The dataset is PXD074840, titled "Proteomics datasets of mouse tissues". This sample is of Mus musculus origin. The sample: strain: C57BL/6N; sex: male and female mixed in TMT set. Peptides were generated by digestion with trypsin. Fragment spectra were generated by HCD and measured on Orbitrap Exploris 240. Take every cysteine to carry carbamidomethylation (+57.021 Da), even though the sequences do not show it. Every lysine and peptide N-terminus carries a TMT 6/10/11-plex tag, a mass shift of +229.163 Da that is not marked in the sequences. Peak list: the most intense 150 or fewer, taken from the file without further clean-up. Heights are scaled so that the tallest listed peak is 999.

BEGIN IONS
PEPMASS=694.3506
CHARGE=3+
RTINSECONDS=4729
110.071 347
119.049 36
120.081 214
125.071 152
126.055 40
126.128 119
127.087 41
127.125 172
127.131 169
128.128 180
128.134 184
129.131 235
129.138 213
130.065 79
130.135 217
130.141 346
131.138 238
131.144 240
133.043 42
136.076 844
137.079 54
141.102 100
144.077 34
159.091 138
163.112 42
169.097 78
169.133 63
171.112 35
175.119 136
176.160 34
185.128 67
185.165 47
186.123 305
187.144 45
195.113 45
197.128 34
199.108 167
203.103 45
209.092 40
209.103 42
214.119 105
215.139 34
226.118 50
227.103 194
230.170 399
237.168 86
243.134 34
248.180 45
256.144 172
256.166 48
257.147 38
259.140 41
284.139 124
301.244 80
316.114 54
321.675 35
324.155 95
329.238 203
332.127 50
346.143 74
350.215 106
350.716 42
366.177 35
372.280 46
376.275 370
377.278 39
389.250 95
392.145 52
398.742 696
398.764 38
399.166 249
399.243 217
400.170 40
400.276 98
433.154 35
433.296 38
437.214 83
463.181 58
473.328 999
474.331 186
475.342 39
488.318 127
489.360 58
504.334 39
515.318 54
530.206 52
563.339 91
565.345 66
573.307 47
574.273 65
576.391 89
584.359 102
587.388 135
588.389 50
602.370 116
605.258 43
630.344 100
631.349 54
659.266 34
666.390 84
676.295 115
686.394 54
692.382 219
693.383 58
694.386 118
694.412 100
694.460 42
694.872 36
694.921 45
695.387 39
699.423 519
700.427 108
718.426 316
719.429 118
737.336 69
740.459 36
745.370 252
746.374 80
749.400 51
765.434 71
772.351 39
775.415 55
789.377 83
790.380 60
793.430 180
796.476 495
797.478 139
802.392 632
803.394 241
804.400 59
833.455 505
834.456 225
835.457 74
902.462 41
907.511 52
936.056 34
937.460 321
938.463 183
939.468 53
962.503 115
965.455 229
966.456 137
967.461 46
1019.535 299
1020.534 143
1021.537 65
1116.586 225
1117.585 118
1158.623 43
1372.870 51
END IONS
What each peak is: 175.119 = y1 +R, 389.250 = y3 +LT, 488.318 = y4 +V, 587.388 = y5 +V, 718.426 = y6 +M, 833.455 = y7 +D, 1019.535 = y8 +W, 1116.586 = y9 +P, 329.238 = b1 +V, 515.318 = b2 +W, 630.344 = b3 +D, 745.370 = b4 +D, 802.392 = b5 +G, 965.455 = b6 +Y, 259.140 = y2-17, 186.123 = y3-18^2, 301.244 = a1, 937.460 = a6, 346.143 = internal-DMV, 399.166 = internal-PWD, 433.154 = internal-WDM, 530.206 = internal-PWDM, 136.076 = Imm-Y, 159.091 = Imm-W, 230.170 = whole tag, 126.128 = reporter ion, 127.125 = reporter ion, 127.131 = reporter ion, 128.128 = reporter ion, 128.134 = reporter ion, 129.131 = reporter ion, 129.138 = reporter ion, 130.135 = reporter ion, 130.141 = reporter ion, 131.138 = reporter ion, 131.144 = reporter ion, 137.079 = Imm-Y 13C, 400.170 = internal-PWD 13C, 588.389 = y5 13C, 631.349 = b3 13C, 719.429 = y6 13C, 746.374 = b4 13C, 803.394 = b5 13C, 804.400 = b5 13C2, 834.456 = y7 13C, 835.457 = y7 13C2, 938.463 = a6 13C, 939.468 = a6 13C2, 966.456 = b6 13C, 967.461 = b6 13C2, 1020.534 = y8 13C, 1021.537 = y8 13C2, 1117.585 = y9 13C
Top candidate: VWDDGYPWDMVVLTR [99%]
Precursor mass error: +0.4 ppm | Explained intensity: 50% | Neutral mass: 2080.030 Da | Stretches of unproven order: L13-T14